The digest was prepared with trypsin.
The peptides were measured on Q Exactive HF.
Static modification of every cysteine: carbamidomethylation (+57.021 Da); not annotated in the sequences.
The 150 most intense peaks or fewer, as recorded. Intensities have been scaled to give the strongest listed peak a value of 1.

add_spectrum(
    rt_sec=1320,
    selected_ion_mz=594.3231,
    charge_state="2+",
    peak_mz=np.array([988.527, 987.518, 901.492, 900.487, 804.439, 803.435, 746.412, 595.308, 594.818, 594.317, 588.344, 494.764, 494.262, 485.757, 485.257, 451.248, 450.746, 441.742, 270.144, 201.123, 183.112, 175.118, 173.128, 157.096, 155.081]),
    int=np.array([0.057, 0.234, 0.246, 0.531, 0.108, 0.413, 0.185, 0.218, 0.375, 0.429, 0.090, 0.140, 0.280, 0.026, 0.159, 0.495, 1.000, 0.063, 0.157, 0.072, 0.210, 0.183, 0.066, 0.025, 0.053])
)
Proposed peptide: VTSPGGTTAAGLR (prob. 0.99)
Mods: none | Elemental formula: C49H86N16O18 | Matched intensity: 96% | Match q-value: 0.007 | Neutral mass: 1186.632 Da | Residues the ladder does not order: V1-T2, G6-T7, T8-L12
Fragment annotation: [(450.75, "y(10)++"), (900.49, "y(10)"), (451.25, "y(10)++ iso1"), (594.32, "p++"), (803.44, "y(9)"), (594.82, "p++ iso1"), (494.26, "y(11)++"), (901.49, "y(10) iso1"), (987.52, "y(11)"), (183.11, "b(2)-H2O"), (746.41, "y(8)"), (175.12, "y(1)"), (485.26, "y(11)-H2O++"), (270.14, "b(3)-H2O"), (494.76, "y(11)++ iso1"), (804.44, "y(9) iso1"), (588.34, "y(6)"), (201.12, "b(2)"), (173.13, "a(2)"), (441.74, "y(10)-H2O++"), (988.53, "y(11) iso1"), (155.08, "int. PG"), (485.76, "y(11)-H2O++ iso1")]